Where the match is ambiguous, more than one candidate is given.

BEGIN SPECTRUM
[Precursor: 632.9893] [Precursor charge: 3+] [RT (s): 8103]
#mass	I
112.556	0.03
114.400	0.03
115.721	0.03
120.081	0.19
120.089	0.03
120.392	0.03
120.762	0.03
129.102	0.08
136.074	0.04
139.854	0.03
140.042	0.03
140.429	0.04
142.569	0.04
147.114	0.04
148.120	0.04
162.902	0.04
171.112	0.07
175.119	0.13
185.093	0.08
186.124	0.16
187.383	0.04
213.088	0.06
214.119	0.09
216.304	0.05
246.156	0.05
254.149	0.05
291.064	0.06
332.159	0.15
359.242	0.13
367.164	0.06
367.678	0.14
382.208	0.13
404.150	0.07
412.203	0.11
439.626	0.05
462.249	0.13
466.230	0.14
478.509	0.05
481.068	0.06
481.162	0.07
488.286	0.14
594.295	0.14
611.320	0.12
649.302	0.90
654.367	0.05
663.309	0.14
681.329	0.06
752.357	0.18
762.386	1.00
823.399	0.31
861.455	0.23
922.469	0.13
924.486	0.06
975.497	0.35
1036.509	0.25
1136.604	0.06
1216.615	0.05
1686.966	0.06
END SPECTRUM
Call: PDPGVQSAAVNVIC[+58.0055]ELAR (prob. 99%)
Modified residues: carboxymethylation on C14
Molecular formula: C80H133N23O28S
Precursor mass error: +2.6 ppm
Intensity explained: 71%
Cleavages seen: 15 of 17
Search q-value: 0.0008
Source protein: AP-3 complex subunit delta-1 (AP3D1, O14617)
Location: 195-212
Taxon: Homo sapiens
Termini: one end was not made by the enzyme
Peak assignments: 762.386 [y6], 649.302 [y5], 975.497 [y8], 823.399 [b9], 1036.509 [b11], 861.455 [y7], 752.357 [b8], 186.124 [int VN-CO], 663.309 [b7-H2O], 488.286 [y4], 466.230 [b5], 594.295 [b6], 922.469 [b10], 359.242 [y3], 175.119 [y1], 382.208 [int PGVQ], 214.119 [int VN], 185.093 [a2], 404.150 [int IC[+58.0055]E], 171.112 [int AV], 681.329 [b7], 291.064 [int C[+58.0055]E], 213.088 [b2], 367.164 [b4], 246.156 [y2], 254.149 [int PGV]

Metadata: Species: Homo sapiens. Conditions of this sample: material: immortalized podocytes, streptavidin pulldown. Proteolytic enzyme: trypsin. Acquired on Orbitrap Fusion.